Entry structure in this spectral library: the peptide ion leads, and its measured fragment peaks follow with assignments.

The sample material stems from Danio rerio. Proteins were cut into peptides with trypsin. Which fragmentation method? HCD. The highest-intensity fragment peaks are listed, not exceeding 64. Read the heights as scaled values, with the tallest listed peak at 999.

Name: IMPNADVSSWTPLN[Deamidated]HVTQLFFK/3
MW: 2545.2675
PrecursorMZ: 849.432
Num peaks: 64
183.150 73
184.109 118 int(PN-28)
186.089 131 int(NA)
212.104 523 int(PN)
217.138 831 a2
227.213 202
227.229 339
245.133 175 b2
274.120 59 int(SW)
276.172 54 y2-18
283.141 278 int(PNA)
294.182 266 y2
301.116 70 int(NAD)
343.142 72 int(MPN)
361.660 53
381.141 203
398.168 690 int(PNAD)
421.191 54
441.250 178 y3
462.200 68 int(SSWT)
463.229 78 int(PLN[Deamidated]H)
469.242 105
480.210 75
497.237 256 int(PNADV)
510.289 117 y8^2
554.334 71 y4
559.294 62 y9-17^2
562.299 68 int(PLN[Deamidated]HV)
567.803 120 y9^2
584.270 70 int(PNADVS)
653.290 96
663.866 104 y11-18^2
671.300 101
672.870 450 y11^2
682.389 62 y5
694.356 70
714.894 77
723.396 105 y12^2
783.440 301 y6
791.407 71
807.932 57
811.361 108 b8-17
829.385 67
839.369 90
882.514 243 y7
903.473 135 y15^2
904.487 147
940.416 92
958.431 91
1019.571 386 y8
1046.031 54 y18^2
1051.554 88
1134.597 601 y9
1152.083 86
1152.601 54
1198.625 93
1247.685 78 y10
1326.731 122 y11-18
1344.734 999 y11
1428.771 65
1445.788 225 y12
1631.860 70 y13
1805.921 60 y15
1806.941 110
Posterior probability: 99%